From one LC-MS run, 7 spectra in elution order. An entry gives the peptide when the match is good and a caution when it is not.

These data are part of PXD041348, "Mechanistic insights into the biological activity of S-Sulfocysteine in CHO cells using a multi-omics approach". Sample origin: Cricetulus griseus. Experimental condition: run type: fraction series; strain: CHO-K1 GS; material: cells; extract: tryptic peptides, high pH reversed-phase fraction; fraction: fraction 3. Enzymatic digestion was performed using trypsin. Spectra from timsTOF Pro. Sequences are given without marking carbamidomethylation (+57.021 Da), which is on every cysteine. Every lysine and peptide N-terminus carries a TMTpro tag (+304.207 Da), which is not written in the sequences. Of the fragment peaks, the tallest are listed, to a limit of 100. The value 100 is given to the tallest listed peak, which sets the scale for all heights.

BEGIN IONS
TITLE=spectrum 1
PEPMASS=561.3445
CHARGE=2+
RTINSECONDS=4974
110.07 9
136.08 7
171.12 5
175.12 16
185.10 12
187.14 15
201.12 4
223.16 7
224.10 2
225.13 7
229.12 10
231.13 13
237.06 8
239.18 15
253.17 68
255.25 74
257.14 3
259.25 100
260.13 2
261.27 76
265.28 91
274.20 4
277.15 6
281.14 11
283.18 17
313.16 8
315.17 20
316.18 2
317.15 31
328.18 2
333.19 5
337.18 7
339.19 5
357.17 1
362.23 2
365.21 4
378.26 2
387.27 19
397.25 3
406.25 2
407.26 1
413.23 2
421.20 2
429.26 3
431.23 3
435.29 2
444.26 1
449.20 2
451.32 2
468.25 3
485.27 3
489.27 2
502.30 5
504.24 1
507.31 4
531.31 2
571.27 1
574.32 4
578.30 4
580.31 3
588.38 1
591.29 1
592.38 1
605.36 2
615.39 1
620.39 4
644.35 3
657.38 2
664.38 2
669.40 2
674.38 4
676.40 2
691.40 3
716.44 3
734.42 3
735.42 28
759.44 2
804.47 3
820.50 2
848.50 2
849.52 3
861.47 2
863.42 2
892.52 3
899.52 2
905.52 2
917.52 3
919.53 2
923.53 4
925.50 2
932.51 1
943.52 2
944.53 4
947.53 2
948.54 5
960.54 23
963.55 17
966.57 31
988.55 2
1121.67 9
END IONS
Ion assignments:
- 735.42: b4+
- 387.27: y3+
- 175.12: y1+
- 502.30: y4+
- 620.39: b3+
- 507.31: b2+
- 485.27: y4-NH3+
- 848.50: b5+
- 378.26: a1+
- 615.39: y5+
Possible identities:
1. TTLDIVR: 0.80
2. another sequence or form: 0.20

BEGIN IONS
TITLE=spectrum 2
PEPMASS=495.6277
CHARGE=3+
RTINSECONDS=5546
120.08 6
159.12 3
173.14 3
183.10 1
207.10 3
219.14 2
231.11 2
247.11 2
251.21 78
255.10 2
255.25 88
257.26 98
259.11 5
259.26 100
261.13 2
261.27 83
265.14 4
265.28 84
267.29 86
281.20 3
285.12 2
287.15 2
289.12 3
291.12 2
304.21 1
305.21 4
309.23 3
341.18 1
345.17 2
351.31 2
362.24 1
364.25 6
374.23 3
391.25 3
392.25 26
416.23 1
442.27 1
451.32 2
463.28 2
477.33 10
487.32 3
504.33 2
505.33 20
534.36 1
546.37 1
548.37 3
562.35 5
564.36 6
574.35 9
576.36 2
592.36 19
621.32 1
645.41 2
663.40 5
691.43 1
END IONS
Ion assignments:
- 392.25: b1+
- 505.33: b2+
- 592.36: b3+
- 477.33: a2+
- 574.35: b3-H2O+
- 364.25: a1+
- 564.36: a3+
- 663.40: y3+
- 305.21: intact tag
- 487.32: b2-H2O+
- 451.32: y1+
- 691.43: b4+
- 534.36: y2+
Possible identities:
1. SLSVMET(-18.01)K: 0.30
2. SLSVME(-18.01)TK: 0.10
3. another sequence or form: 0.60
The peaks do not settle the modification site.

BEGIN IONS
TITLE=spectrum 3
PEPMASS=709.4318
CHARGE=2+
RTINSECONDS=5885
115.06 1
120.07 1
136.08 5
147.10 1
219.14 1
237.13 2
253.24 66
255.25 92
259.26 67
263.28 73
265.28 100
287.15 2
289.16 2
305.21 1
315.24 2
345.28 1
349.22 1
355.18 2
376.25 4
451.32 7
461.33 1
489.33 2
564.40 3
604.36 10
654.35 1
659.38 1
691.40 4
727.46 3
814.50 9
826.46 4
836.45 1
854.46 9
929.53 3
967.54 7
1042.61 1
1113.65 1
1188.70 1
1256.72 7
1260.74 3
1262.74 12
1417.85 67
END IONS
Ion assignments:
- 1417.85: parent+
- 604.36: b3+
- 854.46: b5+
- 814.50: y4+
- 451.32: y1+
- 967.54: b6+
- 136.08: imm Y
- 691.40: b4+
- 376.25: b1+
- 826.46: a5+
- 564.40: y2+
- 727.46: y3+
- 929.53: y5+
- 489.33: b2+
- 305.21: intact tag
- 836.45: b5-H2O+
- 1042.61: y6+
Possible identities:
1. AIDSYIK: 0.90
Formula: C53[13C]14H110N10[15N]4O18
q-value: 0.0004
Termini: one end was not made by the enzyme

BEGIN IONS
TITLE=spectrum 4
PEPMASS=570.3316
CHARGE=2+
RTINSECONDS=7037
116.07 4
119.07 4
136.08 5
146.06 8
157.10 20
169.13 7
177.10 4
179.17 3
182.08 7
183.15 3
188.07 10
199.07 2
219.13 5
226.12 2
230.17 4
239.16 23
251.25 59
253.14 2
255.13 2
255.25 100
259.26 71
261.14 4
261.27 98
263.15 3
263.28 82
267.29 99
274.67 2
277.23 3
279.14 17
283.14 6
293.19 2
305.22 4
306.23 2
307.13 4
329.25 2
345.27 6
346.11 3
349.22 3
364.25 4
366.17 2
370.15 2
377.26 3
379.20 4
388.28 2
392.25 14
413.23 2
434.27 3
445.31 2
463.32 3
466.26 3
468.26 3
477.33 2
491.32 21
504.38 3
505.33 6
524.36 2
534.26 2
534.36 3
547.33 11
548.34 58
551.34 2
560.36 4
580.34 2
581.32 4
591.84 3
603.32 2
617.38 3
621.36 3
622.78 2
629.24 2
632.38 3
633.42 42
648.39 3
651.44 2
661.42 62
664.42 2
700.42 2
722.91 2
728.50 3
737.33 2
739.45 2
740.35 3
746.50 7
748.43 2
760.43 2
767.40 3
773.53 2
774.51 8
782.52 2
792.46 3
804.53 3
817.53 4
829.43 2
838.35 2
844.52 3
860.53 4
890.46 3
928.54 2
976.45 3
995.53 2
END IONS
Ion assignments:
- 661.42: b4+
- 548.34: b3+
- 491.32: b2+
- 279.14: y2+
- 392.25: b1+
- 774.51: b5+
- 182.08: y1+
- 364.25: a1+
- 305.22: intact tag
- 463.32: a2+
- 366.17: y3+
- 748.43: y7+
Possible identities:
1. SVGIISPY: 0.99
Formula: C47[13C]7H87N9[15N]2O15
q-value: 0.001
Termini: one end was not made by the enzyme

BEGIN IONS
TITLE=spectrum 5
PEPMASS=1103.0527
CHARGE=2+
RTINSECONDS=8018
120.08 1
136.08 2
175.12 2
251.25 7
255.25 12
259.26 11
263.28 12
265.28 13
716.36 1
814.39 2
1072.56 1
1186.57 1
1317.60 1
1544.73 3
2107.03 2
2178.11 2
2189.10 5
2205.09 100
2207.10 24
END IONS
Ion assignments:
- 2205.09: parent+
- 814.39: y8+
- 136.08: imm Y
- 120.08: imm F
Possible identities:
1. QATFEYSFIPAEPMGGR: 0.60
2. another sequence or form: 0.40

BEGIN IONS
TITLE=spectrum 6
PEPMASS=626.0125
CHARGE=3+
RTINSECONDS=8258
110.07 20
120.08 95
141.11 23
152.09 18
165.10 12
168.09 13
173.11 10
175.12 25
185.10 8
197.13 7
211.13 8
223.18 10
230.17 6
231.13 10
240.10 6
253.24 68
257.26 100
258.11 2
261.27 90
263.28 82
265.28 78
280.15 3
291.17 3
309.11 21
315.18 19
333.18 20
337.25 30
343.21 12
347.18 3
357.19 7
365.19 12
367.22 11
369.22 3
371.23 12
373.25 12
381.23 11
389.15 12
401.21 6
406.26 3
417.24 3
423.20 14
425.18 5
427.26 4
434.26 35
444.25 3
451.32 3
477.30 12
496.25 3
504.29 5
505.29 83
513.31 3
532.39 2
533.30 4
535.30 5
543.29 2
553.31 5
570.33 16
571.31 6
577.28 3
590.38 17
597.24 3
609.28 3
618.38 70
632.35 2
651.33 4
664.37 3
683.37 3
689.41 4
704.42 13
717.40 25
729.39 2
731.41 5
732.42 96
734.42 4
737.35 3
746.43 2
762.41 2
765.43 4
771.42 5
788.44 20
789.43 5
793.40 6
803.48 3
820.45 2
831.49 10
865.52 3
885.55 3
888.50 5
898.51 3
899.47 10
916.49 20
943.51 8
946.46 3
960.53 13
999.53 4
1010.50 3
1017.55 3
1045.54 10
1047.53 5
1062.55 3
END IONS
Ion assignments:
- 732.42: b4+
- 120.08: imm F
- 505.29: b2+
- 618.38: b3+
- 434.26: b1+
- 175.12: y1+
- 717.40: y6+
- 916.49: y8+
- 788.44: y7+
- 590.38: a3+
- 570.33: y5+
- 704.42: a4+
- 960.53: b6+
- 477.30: a2+
- 1045.54: y9+
- 899.47: y8-NH3+
- 831.49: b5+
- 943.51: b6-NH3+
- 553.31: y5-NH3+
- 771.42: y7-NH3+
- 406.26: a1+
Possible identities:
1. EAINVEQAFQT(-18.01)IAR: 0.85
2. another sequence or form: 0.15
Formula: C77[13C]7H135N21[15N]2O25
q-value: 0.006

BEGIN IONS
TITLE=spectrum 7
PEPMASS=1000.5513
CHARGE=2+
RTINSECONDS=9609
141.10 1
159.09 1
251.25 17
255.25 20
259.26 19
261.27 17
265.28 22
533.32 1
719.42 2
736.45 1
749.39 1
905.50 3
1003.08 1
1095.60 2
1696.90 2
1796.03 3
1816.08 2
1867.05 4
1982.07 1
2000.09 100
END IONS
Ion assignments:
- 2000.09: parent+
- 1867.05: b11+
- 1796.03: b10+
- 905.50: b5+
- 1095.60: y7+
- 719.42: b4+
- 736.45: y4+
- 533.32: b2+
- 159.09: imm W
Possible identities:
1. IDSVWPFDKVAD: 0.90
Formula: C81[13C]14H144N16[15N]4O26
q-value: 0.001
Termini: one end was not made by the enzyme